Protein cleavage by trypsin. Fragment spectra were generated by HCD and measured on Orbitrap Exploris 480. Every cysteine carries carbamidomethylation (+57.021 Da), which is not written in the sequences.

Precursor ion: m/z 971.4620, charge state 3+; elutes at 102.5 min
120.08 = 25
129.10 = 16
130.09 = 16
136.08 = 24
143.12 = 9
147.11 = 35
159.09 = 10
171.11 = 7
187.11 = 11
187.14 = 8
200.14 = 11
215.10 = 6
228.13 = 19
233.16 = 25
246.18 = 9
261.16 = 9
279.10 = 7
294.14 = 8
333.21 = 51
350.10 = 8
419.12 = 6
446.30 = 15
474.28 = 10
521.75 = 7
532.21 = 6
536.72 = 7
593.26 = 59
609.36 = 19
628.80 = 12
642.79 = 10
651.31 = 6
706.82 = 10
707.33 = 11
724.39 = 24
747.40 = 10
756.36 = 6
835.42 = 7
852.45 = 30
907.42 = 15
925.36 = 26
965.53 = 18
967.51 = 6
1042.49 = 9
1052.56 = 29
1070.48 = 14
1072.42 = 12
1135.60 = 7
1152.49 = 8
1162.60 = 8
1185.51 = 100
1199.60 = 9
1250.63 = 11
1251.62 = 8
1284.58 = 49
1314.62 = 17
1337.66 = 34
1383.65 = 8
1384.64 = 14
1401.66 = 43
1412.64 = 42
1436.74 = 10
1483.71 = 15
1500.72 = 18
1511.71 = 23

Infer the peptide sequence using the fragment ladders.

Neutral precursor mass: 2911.364 Da, from m/z 971.4620 at charge 3+.

For the y series, read from the C-terminus and start from water plus a proton (19.018):
y1 147.11: +128.09 = K
y2 246.18: +99.07 = V
y3 333.21: +87.03 = S
y4 446.30: +113.09 = L/I
y5 609.36: +163.06 = Y
y6 724.39: +115.03 = D
y7 852.45: +128.06 = Q
y8 965.53: +113.08 = L/I
y9 1052.56: +87.03 = S
y10 1199.60: +147.04 = M(+15.99)
y11 1314.62: +115.02 = D
y12 1401.66: +87.04 = S
y13 1500.72: +99.06 = V
What remains between the final y ion and the whole peptide (MH+)? 1411.65 = a gap, left open

Stepping through the b ions from the N-terminus, beginning from a proton (1.007):
b2 261.16: +260.15 = a gap that could be F + L/I
b4 474.28: +213.12 = a gap that could be G + R, or N + V
b6 747.40: +273.12 = a gap that could be C(+57.02) + L/I, or S + W
b7 907.42: +160.02 = C(+57.02)
b8 1070.48: +163.06 = Y
b9 1185.51: +115.03 = D
b10 1284.58: +99.07 = V
b11 1412.64: +128.06 = Q
b12 1511.71: +99.07 = V

The steps fix (260.15 Da)(213.12 Da)(273.12 Da)CYDVQVSDM(+15.99)SLQDYLSVK, where a mass stands for residues that they leave open. Read L as L or I.

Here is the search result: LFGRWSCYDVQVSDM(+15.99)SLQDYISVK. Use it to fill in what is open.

Gap 260.15 -> LF (260.152)
Gap 213.12 -> GR (213.123)
Gap 273.12 -> WS (273.111)
Whole peptide: calculated 2911.352 Da, measured 2911.364.

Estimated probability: 99%
Assignments:
- imm. F, 120.08
- y1-H2O, 129.10
- y1-NH3, 130.09
- imm. Y, 136.08
- y1, 147.11
- imm. W, 159.09
- int(VS), 187.11
- int(VQ-CO), 200.14
- int(DV), 215.10
- int(VQ), 228.13
- a2, 233.16
- y2, 246.18
- b2, 261.16
- int(YD), 279.10
- y3, 333.21
- int(SDM(+15.99)), 350.10
- y4, 446.30
- b4, 474.28
- b9++, 593.26
- y5, 609.36
- b10++, 642.79
- b11++, 706.82
- b11++ 13C, 707.33
- y6, 724.39
- b6, 747.40
- b12++, 756.36
- y7-NH3, 835.42
- y7, 852.45
- b7, 907.42
- y8, 965.53
- a8, 1042.49
- y9, 1052.56
- b8, 1070.48
- y10-CH4SO, 1135.60
- b9, 1185.51
- y10, 1199.60
- y11-CH4SO, 1250.63
- b10, 1284.58
- y11, 1314.62
- y12-CH4SO, 1337.66
- a11, 1384.64
- y12, 1401.66
- b11, 1412.64
- y13-CH4SO, 1436.74
- a12, 1483.71
- y13, 1500.72
- b12, 1511.71